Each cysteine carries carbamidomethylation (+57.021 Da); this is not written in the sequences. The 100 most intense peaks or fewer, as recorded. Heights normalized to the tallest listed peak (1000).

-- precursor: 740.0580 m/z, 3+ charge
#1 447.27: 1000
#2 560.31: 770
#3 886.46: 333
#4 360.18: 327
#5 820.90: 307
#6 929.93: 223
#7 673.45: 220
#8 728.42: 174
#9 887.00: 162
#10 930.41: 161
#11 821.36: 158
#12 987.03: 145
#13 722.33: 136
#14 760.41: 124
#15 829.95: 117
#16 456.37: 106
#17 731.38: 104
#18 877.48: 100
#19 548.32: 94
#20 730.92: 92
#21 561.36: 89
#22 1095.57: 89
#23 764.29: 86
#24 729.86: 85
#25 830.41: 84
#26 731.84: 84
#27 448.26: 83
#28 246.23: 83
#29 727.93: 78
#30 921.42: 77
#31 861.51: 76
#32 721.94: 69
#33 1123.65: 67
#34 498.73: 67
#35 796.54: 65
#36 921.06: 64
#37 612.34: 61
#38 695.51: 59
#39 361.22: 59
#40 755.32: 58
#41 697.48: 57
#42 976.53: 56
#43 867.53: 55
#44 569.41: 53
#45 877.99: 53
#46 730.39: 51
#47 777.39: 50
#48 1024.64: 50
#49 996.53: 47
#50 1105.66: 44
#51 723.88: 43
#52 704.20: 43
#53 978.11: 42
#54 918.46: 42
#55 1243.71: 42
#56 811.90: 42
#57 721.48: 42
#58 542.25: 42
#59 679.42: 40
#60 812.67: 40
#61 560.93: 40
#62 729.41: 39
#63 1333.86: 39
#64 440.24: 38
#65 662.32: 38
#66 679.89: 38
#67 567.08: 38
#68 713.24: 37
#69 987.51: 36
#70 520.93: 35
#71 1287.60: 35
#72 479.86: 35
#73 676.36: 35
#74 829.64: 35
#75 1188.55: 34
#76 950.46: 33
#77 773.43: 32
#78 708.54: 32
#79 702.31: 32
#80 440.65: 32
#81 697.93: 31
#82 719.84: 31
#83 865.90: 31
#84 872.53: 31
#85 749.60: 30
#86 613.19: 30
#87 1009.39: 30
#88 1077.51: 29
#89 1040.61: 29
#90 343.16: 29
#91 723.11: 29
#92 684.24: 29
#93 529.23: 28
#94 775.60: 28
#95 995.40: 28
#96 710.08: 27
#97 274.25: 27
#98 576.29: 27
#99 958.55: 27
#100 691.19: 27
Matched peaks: 246.23 y2; 360.18 y3; 447.27 y4; 560.31 y5; 673.45 y6; 760.41 y7; 861.51 y8; 976.53 y9; 1123.65 y10; 676.36 y12^2+; 529.23 b5; 867.53 b8; 996.53 b9; 1095.57 b10; 548.32 b10^2+; 679.42 b12^2+; 729.86 b13^2+; 773.43 b14^2+; 829.95 b15^2+; 886.46 b16^2+; 929.93 b17^2+; 987.03 b18^2+; 343.16 y3-NH3; 542.25 y5-H2O; 764.29 b14-H2O^2+; 820.90 b15-H2O^2+; 877.48 b16-H2O^2+; 361.22 y3 13C; 448.26 y4 13C
Matches: {"ETGIKPQIEVFDTSILSNAR": 0.99}
Molecular formula: C97H160N26O33 | Calculated monoisotopic mass: 2217.1641 Da | Precursor mass error: -5.4 ppm | Explained intensity: 55% | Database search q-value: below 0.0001 | From protein: 3-keto-5-aminohexanoate cleavage enzyme (AB1Y20_021751, A0AB34JKC5)

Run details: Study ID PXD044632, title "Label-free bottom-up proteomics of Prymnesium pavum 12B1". The biological material was derived from Prymnesium parvum. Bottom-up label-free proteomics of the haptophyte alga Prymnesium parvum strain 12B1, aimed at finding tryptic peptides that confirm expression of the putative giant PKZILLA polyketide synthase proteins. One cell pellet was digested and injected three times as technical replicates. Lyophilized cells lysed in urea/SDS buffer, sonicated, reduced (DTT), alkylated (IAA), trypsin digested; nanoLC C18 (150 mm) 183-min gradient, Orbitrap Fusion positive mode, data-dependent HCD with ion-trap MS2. Conditions of this sample: strain: 12B1; material: lyophilized cell pellet; extract: tryptic peptides (urea/SDS lysate). Proteins were cut into peptides with trypsin. MS instrument: Orbitrap Fusion | fragmentation: CID. The fragment scans are low resolution (about ±0.5 m/z).